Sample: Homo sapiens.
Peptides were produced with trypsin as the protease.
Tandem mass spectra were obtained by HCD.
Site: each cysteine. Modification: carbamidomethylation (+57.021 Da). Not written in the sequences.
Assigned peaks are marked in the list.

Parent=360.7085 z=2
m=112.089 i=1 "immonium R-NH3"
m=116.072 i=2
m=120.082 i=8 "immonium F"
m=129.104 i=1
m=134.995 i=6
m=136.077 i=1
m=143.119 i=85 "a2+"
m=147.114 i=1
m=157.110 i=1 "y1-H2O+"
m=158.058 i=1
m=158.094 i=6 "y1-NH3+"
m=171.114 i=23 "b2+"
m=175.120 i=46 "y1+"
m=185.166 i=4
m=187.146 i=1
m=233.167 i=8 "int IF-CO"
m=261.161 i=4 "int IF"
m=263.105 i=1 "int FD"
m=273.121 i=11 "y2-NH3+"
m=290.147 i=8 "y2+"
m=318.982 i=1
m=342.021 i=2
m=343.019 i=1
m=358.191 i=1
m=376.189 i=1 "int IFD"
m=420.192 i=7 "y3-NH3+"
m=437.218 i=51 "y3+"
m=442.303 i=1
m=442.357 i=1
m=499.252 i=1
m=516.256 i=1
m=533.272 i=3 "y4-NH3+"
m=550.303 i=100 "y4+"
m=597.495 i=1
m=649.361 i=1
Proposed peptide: AVIFDR
Probability: 99%
Modified residues: none
Chemical formula: C33H53N9O9
Precursor mass error: +8.1 ppm
Intensity explained: 92%
Protein's organism: Homo sapiens
Order not fixed by the main ion series: A1-V2